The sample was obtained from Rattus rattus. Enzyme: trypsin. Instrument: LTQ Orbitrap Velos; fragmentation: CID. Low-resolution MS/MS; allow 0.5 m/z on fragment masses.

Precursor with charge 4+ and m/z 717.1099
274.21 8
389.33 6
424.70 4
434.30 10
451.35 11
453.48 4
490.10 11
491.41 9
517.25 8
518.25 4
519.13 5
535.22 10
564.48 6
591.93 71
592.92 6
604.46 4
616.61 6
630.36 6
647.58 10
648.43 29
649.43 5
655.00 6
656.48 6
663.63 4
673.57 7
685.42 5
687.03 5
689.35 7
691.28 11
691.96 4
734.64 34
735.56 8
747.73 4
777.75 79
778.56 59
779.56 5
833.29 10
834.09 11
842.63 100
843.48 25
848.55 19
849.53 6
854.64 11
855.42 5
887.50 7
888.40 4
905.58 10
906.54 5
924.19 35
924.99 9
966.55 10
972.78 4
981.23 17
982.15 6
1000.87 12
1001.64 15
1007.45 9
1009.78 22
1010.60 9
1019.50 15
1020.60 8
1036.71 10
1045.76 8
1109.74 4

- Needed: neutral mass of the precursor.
  2864.410 Da; that is (m/z − 1.00728) times 4.

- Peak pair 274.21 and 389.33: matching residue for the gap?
  Between the peaks lies a gap of 115.12, matching aspartate (D), for which the residue mass is 115.03.

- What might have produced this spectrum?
  [iTRAQ8plex]-ETLEAGNYESPM[Oxidation]ELC[Carbamidomethyl]K[iTRAQ8plex]DVR (confident)

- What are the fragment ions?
  y2 (274.21), y3 (389.33), b1 (434.30), y9+++ (490.10), y5++ (491.41), b2-H2O (517.25), b2 (535.22), b8++ (591.93), b3-H2O (630.36), b9-H2O++ (647.58), b3 (648.43), b3 iso1 (649.43), b9++ (656.48), y9++ (734.64), y10++ or y17+++ (777.75), y11++ (842.63), b5 (848.55), b5 iso1 (849.53), b6-H2O (887.50), b6-H2O iso1 (888.40), b6 (905.58), b6 iso1 (906.54), y12++ (924.19), y13++ (981.23), b7-H2O (1001.64), y14++ (1009.78), b7 (1019.50), b7 iso1 (1020.60), y16++ (1109.74)

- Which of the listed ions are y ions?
  y2, y3, y5, y9, y11, y12, y13, y14 and y16.

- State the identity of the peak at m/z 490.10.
  That's y9+++ at m/z 490.10, in other words the last 9 residues (PMELCKDVR), charge 3+.

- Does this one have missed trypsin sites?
  1, namely after K16.